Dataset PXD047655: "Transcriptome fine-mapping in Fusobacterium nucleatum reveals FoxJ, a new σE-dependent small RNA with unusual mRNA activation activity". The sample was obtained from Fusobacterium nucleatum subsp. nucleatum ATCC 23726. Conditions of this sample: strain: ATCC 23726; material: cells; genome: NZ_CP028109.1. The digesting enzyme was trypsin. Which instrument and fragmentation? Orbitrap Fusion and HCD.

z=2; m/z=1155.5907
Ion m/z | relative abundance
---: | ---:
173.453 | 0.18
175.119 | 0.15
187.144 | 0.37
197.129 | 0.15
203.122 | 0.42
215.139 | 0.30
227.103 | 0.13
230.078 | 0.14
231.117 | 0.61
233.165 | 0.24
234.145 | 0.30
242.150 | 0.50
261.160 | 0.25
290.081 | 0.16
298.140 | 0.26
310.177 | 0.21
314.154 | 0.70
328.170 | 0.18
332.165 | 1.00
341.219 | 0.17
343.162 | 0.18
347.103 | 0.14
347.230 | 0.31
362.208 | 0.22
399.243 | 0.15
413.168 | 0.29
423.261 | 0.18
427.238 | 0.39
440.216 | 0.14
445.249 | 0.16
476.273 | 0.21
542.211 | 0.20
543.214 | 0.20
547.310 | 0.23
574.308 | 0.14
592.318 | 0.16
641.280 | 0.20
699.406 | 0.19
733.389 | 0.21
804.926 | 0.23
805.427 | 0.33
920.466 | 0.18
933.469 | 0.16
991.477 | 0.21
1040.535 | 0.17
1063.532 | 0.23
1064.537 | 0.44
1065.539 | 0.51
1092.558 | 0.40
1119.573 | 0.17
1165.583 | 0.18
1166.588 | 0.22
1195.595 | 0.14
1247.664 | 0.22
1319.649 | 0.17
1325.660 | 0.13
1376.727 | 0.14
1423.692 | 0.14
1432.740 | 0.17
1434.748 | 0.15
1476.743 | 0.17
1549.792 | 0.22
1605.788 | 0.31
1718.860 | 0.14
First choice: VMTIFIENDKKEEWAELSK (very high)
Formula: C104H164N24O33S
Monoisotopic mass: 2309.1613 Da
Mass error: +2.4 ppm
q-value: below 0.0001
Protein: Ion-translocating oxidoreductase complex subunit C (rnfC, D5RF80)
Position in protein: 99-117
Organism: Fusobacterium nucleatum
Observed mass: 2309.167 Da
Stretches of unproven order: V1-M2, N8-D9, S18-K19
Annotation:
mz,ion
187.144,TI-CO internal
197.129,TI-H2O internal
203.122,a2+
215.139,TI internal
230.078,ND internal
231.117,b2+
233.165,IF-CO internal
234.145,y2+
261.160,IF internal
314.154,b3-H2O+
332.165,b3+
347.230,y3+
362.208,TIF internal
427.238,b4-H2O+
445.249,b4+
476.273,y4+
547.310,y5+
574.308,b5-H2O+
592.318,b5+
733.389,y6+
933.469,y15++
991.477,y8+
1040.535,y17++
1119.573,y9+
1247.664,y10+
1476.743,y12+
1605.788,y13+
1718.860,y14+